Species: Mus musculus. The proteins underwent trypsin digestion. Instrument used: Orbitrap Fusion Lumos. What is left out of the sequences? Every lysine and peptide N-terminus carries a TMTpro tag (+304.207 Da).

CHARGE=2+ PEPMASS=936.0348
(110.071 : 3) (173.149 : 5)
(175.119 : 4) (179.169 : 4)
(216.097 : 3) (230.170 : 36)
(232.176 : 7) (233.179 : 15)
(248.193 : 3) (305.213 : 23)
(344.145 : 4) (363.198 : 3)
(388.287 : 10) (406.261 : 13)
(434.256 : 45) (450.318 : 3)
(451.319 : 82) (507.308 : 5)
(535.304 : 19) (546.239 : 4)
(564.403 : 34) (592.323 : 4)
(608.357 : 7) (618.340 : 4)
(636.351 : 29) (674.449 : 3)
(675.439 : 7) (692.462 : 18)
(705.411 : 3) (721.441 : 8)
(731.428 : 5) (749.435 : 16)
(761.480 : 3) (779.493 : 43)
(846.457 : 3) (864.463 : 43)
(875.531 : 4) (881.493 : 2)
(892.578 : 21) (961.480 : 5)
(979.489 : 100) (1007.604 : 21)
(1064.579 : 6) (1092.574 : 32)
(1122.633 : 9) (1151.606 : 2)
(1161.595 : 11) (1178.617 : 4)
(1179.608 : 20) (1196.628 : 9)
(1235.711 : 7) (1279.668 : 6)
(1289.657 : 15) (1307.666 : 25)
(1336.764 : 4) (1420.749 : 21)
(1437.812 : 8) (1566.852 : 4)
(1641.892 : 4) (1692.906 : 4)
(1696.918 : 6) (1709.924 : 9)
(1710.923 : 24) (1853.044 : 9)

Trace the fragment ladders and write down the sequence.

With a charge of 2+, the precursor at m/z 936.0348 amounts to 1870.055 Da as a neutral molecule.

y series, read from the C-terminus, starting from water plus a proton (19.018):
y1 451.319: +432.301 = K(+304.21)
y2 564.403: +113.084 = L/I
y3 692.462: +128.059 = Q
y4 779.493: +87.031 = S
y5 892.578: +113.085 = L/I
y6 1007.604: +115.026 = D
y7 1122.633: +115.029 = D
y8 1235.711: +113.078 = L/I
y9 1336.764: +101.053 = T
y10 1437.812: +101.048 = T
From the final y ion to the full peptide (MH+): 433.25 = E with the terminal +304.21

b ions: N-terminus first, starting mass one proton (1.007):
b1 434.256: +433.249 = E with the terminal +304.21
b2 535.304: +101.048 = T
b3 636.351: +101.047 = T
b4 749.435: +113.084 = L/I
b5 864.463: +115.028 = D
b6 979.489: +115.026 = D
b7 1092.574: +113.085 = L/I
b8 1179.608: +87.034 = S
b9 1307.666: +128.058 = Q
b10 1420.749: +113.083 = L/I
From: last b ion; to: whole peptide (MH+ - H2O); difference: 432.30 = K(+304.21)

ETTLDDISQIK matches; calculated mass 1870.054 Da. Note that the steps do not separate L from I.

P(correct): 0.99
Fragment annotation: 451.32 y(1) | 564.40 y(2) | 692.46 y(3) | 779.49 y(4) | 892.58 y(5) | 1007.60 y(6) | 1122.63 y(7) | 1235.71 y(8) | 1336.76 y(9) | 1437.81 y(10) | 434.26 b(1) | 535.30 b(2) | 636.35 b(3) | 749.44 b(4) | 864.46 b(5) | 979.49 b(6) | 1092.57 b(7) | 1179.61 b(8) | 1307.67 b(9) | 1420.75 b(10) | 674.45 y(3)-H2O | 675.44 y(3)-NH3 | 761.48 y(4)-H2O | 618.34 b(3)-H2O | 731.43 b(4)-H2O | 846.46 b(5)-H2O | 961.48 b(6)-H2O | 1161.60 b(8)-H2O | 1289.66 b(9)-H2O | 406.26 a(1) | 507.31 a(2) | 608.36 a(3) | 721.44 a(4) | 1064.58 a(7) | 1151.61 a(8) | 1279.67 a(9) | 216.10 int. SQ | 344.15 int. LDD | 305.21 whole tag